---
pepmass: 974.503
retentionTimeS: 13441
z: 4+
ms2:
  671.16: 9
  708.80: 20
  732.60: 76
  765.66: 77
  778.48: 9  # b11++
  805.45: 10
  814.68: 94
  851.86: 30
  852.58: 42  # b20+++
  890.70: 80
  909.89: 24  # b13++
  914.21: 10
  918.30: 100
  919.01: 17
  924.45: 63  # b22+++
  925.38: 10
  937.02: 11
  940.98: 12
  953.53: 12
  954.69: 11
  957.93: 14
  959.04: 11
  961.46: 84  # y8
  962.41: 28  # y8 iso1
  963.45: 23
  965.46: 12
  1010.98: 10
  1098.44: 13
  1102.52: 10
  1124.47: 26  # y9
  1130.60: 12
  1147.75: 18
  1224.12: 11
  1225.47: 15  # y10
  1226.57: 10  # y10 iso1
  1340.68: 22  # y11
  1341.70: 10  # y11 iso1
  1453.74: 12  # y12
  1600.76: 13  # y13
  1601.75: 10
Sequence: [TMT6plex]-LVPGPVFGSK[TMT6plex]DN[Deamidated]FHGLAVFLDTYPNDETTER
Estimated confidence: 0.55
Close rivals: [TMT6plex]-LVPGPVFGSK[TMT6plex]DNFHGLAVFLDTYPNDETTER picked at isotope +1 - 0.25
Either deamidation, or the instrument picked a heavier isotope.
Precursor neutral mass: 3893.983 Da

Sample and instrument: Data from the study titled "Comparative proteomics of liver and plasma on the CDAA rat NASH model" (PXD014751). The sample was prepared from Rattus norvegicus. Conditions of this sample: strain: Han Wistar (RjHan:WI); time: 12 weeks on diet; diet: CDAA and CSAA animals mixed in one TMT plex. The peptides result from digestion with trypsin. Spectra were acquired by CID fragmentation; the instrument was Orbitrap Fusion Lumos. MS2 resolution: low (0.5 m/z tolerance).